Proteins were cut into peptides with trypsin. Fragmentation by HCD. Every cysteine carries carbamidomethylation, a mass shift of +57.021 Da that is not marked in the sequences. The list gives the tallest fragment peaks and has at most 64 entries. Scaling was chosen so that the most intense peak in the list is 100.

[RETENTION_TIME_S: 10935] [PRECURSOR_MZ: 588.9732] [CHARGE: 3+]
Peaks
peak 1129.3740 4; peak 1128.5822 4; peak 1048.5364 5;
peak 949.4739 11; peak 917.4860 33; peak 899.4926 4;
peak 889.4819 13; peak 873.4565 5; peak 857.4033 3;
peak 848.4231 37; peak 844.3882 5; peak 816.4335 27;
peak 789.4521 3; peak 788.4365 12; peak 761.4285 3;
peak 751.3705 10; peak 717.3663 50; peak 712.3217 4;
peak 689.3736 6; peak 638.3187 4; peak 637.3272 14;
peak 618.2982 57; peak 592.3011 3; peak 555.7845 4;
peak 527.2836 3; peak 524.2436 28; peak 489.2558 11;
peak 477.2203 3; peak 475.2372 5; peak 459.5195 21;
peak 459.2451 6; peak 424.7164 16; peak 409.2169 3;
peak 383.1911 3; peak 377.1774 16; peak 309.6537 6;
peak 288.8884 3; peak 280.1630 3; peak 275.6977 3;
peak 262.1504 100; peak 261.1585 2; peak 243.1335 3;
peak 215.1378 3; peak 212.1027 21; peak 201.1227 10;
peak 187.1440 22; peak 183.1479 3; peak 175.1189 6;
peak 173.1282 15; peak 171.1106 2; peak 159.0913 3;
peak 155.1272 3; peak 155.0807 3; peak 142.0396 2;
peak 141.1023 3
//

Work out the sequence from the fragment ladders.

The neutral mass calculated from the precursor m/z 588.9732 and charge 3+ is 1763.898 Da.

y ions, from the C-terminus, starting at water plus a proton (19.018):
y1 175.1189: +156.1011 = R
y2 262.1504: +87.0315 = S
y3 377.1774: +115.0270 = perhaps D
y4 524.2436: +147.0662 = F
y5 637.3272: +113.0836 = L/I
y6 751.3705: +114.0433 = N
y7 848.4231: +97.0526 = P
y8 949.4739: +101.0508 = T
y9 1048.5364: +99.0625 = V
Going from the last y ion to the whole peptide (MH+): 716.37 = a gap (residues unknown)

b fragments, read from the N-terminus, starting with one proton (1.007):
b? 489.2558: +488.2485 = a gap (residues unknown)
b? 618.2982: +129.0424 = E
b? 717.3663: +99.0681 = V
b? 816.4335: +99.0672 = V
b? 917.4860: +101.0525 = T
b? 1128.5822: +211.0962 = tentatively N + P, order unknown

These steps get as far as [488.2485 Da]EVVTPNLF[115.0270 Da]SR, leaving the gaps open. Mass does not tell L from I, so L stands for either.

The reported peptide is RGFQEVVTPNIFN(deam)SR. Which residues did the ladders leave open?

488.2485 Da is RGFQ, whose residues add up to 488.250.
115.0270 Da is N(deam), whose residues add up to 115.027.
Peptide mass: 1763.895 Da (calculated).

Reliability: near certain, 99%
Peak identities: 262.15: y2, 618.30: b5, 717.37: b6, 848.42: y7, 917.49: b8, 524.24: y4, 816.43: b7, 212.10: int PN, 377.18: y3, 424.72: y7++, 173.13: int VT-CO, 637.33: y5, 889.48: a8, 788.44: a7, 949.47: y8, 489.26: b4, 751.37: y6, 201.12: int VT, 175.12: y1, 309.65: b5++, 689.37: a6, 459.25: b8++, 475.24: y8++, 1048.54: y9, 555.78: b10-H2O++, 1128.58: b10, 261.16: int IF